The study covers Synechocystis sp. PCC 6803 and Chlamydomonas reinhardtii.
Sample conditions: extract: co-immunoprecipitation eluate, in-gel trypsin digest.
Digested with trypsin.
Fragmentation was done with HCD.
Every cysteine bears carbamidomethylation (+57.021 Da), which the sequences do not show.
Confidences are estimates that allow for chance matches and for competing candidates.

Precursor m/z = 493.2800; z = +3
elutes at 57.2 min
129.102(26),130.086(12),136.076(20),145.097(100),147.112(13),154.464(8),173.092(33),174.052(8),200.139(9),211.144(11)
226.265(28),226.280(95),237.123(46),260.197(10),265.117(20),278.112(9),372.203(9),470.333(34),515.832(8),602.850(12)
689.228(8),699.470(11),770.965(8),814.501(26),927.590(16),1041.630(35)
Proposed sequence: TATYNLDTKPLLK
Probability: 0.99
Runners-up: nothing close
Elemental formula: C67H112N16O21; Mass error: -0.4 ppm; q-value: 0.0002; Measured neutral mass: 1476.818 Da; Order not shown by the fragments: T1-A2, T8-K9, P10-L11
Fragment ions: 129.102 -> y1-H2O+, 130.086 -> y1-NH3+, 136.076 -> imm(Y), 145.097 -> a2+, 147.112 -> y1+, 173.092 -> b2+, 211.144 -> int PL, 237.123 -> int TY-CO, 260.197 -> y2+, 265.117 -> int TY, 278.112 -> int YN, 470.333 -> y4+, 602.850 -> y10++, 699.470 -> y6+, 814.501 -> y7+, 927.590 -> y8+, 1041.630 -> y9+